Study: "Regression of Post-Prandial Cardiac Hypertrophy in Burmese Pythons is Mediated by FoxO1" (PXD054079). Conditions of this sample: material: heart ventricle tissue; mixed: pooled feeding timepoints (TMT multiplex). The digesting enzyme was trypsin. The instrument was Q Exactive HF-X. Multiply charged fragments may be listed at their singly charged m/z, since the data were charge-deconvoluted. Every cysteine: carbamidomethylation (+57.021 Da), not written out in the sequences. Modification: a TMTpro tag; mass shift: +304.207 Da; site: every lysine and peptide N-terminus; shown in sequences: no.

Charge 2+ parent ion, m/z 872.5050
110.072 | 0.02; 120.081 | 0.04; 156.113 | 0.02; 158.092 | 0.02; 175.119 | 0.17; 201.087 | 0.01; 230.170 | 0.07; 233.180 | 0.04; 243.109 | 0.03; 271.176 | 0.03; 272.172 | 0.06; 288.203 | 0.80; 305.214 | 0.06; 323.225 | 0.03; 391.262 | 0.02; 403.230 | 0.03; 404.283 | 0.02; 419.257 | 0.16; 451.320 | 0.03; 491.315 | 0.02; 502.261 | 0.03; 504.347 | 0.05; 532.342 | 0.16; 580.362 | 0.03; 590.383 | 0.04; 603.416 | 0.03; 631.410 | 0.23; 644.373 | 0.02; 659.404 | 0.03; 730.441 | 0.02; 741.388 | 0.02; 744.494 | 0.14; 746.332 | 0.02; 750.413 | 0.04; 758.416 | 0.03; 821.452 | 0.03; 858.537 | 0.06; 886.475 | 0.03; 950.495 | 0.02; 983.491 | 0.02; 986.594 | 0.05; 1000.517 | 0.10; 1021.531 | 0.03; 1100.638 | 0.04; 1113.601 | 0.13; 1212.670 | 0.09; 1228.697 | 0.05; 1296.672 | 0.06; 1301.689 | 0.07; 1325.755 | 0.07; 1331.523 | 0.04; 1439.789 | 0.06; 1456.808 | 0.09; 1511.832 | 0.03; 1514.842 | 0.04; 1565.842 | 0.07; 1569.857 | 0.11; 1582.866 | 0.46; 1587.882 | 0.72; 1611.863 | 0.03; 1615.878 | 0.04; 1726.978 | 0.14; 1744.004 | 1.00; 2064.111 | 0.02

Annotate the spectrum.
* 158.09 = y1-NH3+
* 175.12 = y1+
* 243.11 = int NQ
* 271.18 = y2-NH3+
* 288.20 = y2+
* 305.21 = intact tag
* 391.26 = a1+
* 403.23 = y3+
* 419.26 = b1+
* 504.35 = a2+
* 532.34 = b2+
* 603.42 = a3+
* 631.41 = b3+
* 644.37 = y5+
* 741.39 = y6-NH3+
* 744.49 = b4+
* 758.42 = y6+
* 858.54 = b5+
* 886.48 = y7+
* 983.49 = y8-NH3+
* 986.59 = b6+
* 1000.52 = y8+
* 1100.64 = b7+
* 1113.60 = y9+
* 1212.67 = y10+
* 1228.70 = b8+
* 1325.76 = y11+
* 1439.79 = b10-NH3+
* 1456.81 = b10+
* 1744.00 = precursor+

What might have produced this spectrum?
NLVINQNQIDIR, 99%

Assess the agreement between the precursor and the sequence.
Expected m/z 872.5055; deviation -0.5 ppm.